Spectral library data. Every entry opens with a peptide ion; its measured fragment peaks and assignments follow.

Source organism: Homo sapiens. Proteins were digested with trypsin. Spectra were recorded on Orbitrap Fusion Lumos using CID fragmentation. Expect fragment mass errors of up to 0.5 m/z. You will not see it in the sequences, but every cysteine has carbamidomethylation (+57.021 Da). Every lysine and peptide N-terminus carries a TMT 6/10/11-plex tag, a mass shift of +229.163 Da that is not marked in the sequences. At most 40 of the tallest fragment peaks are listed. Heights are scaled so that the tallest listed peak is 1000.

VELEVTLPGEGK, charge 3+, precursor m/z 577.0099
498.33:1000 = b7-H2O++, 358.73:876 = y5++, 716.38:847 = y5
355.04:405, 1013.57:397 = b7, 507.37:275 = b7++
441.76:222 = b6-H2O++, 433.29:192 = y2, 717.33:150 = y5 13C
450.77:126 = b6++, 568.08:110, 376.28:103 = y1
1014.56:102 = b7 13C, 562.28:95 = y3, 648.96:91 = b10++
882.48:90 = b6-H2O, 900.46:85 = b6, 619.34:85 = y4
555.88:84 = b8++, 559.10:79, 677.46:76 = b11++
284.09:64, 415.17:59, 564.88:55
221.12:52, 488.99:46, 281.02:43
565.97:39, 571.09:39, 266.96:39
377.23:38, 497.64:38, 534.44:36
715.40:34, 799.43:32 = b5, 995.51:32 = b7-H2O
508.93:31, 563.38:31 = y3 13C, 566.96:31
668.40:30 = b11-H2O++
Reliability: 99%

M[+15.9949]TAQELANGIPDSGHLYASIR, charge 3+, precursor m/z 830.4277
581.56:1000 = b9++, 1216.57:738, 1215.61:630 = y11
608.57:567 = y11++, 815.04:319, 809.45:306
1274.67:149 = b10, 1275.64:143 = b10 13C, 806.42:121 = b5
549.30:112 = b3, 803.67:79, 460.47:79
1161.57:77 = b9, 609.40:77, 1217.59:75
496.03:72, 1162.59:72, 549.97:72
990.60:71 = b7, 949.87:70, 615.15:69
502.46:63 = y9++, 919.51:61 = b6, 807.45:59 = b5 13C
742.57:54, 950.70:54, 403.89:53
810.52:51, 743.25:43, 941.29:43
991.56:42 = b7 13C, 920.47:40 = b6 13C, 572.59:39
722.45:38 = y6, 677.35:37 = b4, 1030.57:37
693.65:36, 633.62:35, 1003.55:35 = y9
1023.05:33
Reliability: 99%

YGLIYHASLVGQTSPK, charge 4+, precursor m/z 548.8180
568.07:1000 = b8++, 540.07:949, 473.29:549 = y2
674.02:153 = b10++, 539.06:142, 562.17:130
766.48:126 = b12++, 574.09:118, 860.55:108 = b14++
237.16:87 = y2++, 533.37:77, 558.76:76
474.30:67 = y2 13C, 580.28:61, 744.39:60
376.25:51 = y1, 807.95:51 = b13-H2O++, 816.80:48
560.24:45 = y3, 745.64:44, 851.51:36
817.41:35, 702.44:34 = b11++, 524.47:29 = b7++
486.29:28, 624.38:27 = b9++, 280.72:23 = y3++
511.25:23, 568.97:21, 529.51:21
535.70:20, 472.33:18, 553.10:16
385.82:15, 532.16:15, 661.36:14
731.59:14, 566.32:13, 488.98:13
599.15:13
Reliability: 99%

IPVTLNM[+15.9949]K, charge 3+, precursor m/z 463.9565
452.26:1000, 367.23:965, 319.23:932 = y3++
640.42:793 = b4, 507.82:714 = b7++, 457.97:658 = parent-H2O+++
368.29:553, 376.26:527 = y1, 753.47:475 = b5
637.31:411 = y3, 375.64:332 = y4++, 523.29:321 = y2
436.89:281, 539.37:259 = b3, 442.72:230
377.23:215, 434.29:164 = b6++, 620.28:160 = y3-NH3
622.39:157 = b4-H2O, 426.27:148 = y5++, 262.14:131 = y2++
498.78:125 = b7-H2O++, 641.30:122 = b4 13C, 446.04:119
310.42:114, 454.85:105, 417.60:74
302.16:61, 447.16:61, 320.72:58 = b4++
425.26:57 = b6-H2O++, 754.46:57 = b5 13C, 638.33:54 = y3 13C
329.15:49, 335.16:45, 228.20:42
524.30:42, 311.60:35, 443.76:34
270.07:34
Reliability: 99%